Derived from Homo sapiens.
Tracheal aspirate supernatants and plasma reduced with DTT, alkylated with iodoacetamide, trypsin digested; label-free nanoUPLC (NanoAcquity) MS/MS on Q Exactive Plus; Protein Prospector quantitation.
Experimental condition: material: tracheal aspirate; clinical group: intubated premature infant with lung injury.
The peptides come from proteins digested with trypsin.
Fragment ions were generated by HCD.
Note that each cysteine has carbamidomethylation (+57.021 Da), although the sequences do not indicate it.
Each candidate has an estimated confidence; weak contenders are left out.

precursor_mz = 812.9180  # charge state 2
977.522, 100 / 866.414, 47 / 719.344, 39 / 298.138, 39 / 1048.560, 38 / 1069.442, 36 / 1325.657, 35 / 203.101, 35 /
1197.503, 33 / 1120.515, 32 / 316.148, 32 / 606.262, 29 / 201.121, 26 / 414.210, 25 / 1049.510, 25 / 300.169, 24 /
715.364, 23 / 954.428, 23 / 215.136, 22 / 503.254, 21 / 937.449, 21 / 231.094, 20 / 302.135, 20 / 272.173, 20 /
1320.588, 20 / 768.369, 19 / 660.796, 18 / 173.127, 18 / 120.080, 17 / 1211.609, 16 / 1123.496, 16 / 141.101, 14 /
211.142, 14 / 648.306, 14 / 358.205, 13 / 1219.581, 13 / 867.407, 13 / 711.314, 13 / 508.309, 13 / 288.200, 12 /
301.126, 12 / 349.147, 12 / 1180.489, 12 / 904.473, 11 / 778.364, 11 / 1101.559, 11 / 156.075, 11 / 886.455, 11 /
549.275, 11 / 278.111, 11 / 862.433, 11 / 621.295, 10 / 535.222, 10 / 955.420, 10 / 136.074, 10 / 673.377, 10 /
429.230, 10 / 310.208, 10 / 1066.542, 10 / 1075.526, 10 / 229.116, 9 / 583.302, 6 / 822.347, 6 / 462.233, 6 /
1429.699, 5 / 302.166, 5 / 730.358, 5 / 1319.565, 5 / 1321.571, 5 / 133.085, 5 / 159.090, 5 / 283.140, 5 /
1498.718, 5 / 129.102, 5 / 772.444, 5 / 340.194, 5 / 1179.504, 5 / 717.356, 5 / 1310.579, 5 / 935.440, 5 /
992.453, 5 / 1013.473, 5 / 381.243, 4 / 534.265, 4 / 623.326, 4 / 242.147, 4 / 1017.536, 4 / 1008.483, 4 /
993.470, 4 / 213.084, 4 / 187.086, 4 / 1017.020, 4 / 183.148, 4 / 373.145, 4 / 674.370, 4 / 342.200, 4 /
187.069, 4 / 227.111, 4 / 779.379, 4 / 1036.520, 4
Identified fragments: 508.31 [y4] | 623.33 [y5 +D] | 977.52 [y9] | 1048.56 [y10 +A] | 1211.61 [y11 +Y] | 1325.66 [y12 +N] | 300.17 [b2 +IW] | 414.21 [b3 +N] | 648.31 [b5 +YA] | 129.10 [y1-H2O] | 272.17 [a2] | 342.20 [internal-IDI] | 349.15 [internal-NYA] | 535.22 [internal-WNYA] | 583.30 [internal-PSGIDI] | 120.08 [immonium F] | 136.07 [immonium Y] | 159.09 [immonium W]
Likeliest peptide: IWNYAPSGIDIFTK, very likely, 85%
Calculated monoisotopic mass: 1623.8297 Da
Backbone bonds with an ion: 6 of 13
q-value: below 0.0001
Protein: Ceruloplasmin (CP, P00450)
Protein's organism: Homo sapiens
Peptide ends: one end was not made by the enzyme